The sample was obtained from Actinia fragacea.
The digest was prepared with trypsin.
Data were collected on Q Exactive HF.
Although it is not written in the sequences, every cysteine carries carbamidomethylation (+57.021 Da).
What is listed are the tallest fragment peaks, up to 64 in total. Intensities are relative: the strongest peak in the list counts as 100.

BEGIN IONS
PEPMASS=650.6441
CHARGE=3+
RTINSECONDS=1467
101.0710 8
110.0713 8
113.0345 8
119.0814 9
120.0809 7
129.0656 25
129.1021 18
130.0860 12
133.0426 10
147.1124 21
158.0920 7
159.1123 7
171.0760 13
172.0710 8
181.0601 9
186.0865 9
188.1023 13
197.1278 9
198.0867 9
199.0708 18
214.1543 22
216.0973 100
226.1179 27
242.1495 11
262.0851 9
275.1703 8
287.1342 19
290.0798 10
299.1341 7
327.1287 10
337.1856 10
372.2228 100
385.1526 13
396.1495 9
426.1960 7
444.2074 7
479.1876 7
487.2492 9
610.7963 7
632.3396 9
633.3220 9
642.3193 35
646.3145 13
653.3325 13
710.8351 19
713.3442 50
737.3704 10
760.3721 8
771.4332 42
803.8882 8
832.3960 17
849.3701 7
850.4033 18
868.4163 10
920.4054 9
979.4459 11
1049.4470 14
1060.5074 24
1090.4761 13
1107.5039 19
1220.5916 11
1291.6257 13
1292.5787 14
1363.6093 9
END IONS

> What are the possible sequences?
TNAGSVEAIQEHPEDPQK
Confidence in the match: firm, 99%

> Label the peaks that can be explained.
147.1124 y1, 275.1703 y2, 372.2228 y3, 487.2492 y4, 713.3442 y6, 850.4033 y7, 979.4459 y8, 1107.5039 y9, 1220.5916 y10, 610.7963 y10^2, 1291.6257 y11, 646.3145 y11^2, 710.8351 y12^2, 760.3721 y13^2, 803.8882 y14^2, 832.3960 y15^2, 216.0973 b2, 287.1342 b3, 129.1021 y1-18, 130.0860 y1-17, 1090.4761 y9-17, 198.0867 b2-18, 199.0708 b2-17, 327.1287 b4-17, 188.1023 a2, 129.0656 int AG, 158.0920 int NA-28, 186.0865 int NA, 214.1543 int IQ-28, 226.1179 int PQ, 242.1495 int IQ, 479.1876 int HPED, 101.0710 imm. Q, 110.0713 imm. H